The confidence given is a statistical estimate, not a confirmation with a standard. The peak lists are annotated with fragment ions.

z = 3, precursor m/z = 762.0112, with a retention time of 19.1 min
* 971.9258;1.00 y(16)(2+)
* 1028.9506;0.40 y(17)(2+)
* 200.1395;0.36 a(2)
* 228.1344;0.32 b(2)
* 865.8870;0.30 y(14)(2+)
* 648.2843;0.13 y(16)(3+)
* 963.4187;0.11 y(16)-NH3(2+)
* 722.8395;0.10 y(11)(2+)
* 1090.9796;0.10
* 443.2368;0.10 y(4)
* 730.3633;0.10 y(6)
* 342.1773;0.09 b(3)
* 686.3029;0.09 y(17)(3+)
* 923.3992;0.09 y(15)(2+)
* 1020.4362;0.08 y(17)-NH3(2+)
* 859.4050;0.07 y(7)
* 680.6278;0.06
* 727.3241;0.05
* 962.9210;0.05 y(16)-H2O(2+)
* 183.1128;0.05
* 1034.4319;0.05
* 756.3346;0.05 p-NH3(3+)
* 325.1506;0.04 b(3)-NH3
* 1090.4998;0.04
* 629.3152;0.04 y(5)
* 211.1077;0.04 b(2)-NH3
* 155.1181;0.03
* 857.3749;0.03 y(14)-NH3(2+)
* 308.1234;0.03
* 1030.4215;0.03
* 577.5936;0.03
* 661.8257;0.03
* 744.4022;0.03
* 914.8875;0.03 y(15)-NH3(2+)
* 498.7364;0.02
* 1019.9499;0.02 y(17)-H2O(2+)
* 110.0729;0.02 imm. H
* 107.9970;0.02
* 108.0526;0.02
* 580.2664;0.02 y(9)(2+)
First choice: NLNPDGNDREYHETWPNGR
Assignment confidence: confident, 99%
Modifications: none | Theoretical neutral mass: 2283.0053 Da | Precursor mass error: +2.8 ppm | Bonds covered: 10 of 18 | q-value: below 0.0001 | Protein's organism: Cellulophaga lytica | Precursor neutral mass: 2283.012 Da

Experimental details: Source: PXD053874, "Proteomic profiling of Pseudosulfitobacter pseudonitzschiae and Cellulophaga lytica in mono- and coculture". Organisms in this study: Cellulophaga lytica and Pseudosulfitobacter pseudonitzschiae. The sample: material: cells from agar colonies; medium: RMAR agar (1.2% agar). Proteins were cut into peptides with trypsin. Instrument used: Orbitrap Exploris 480. Fragmentation used: HCD.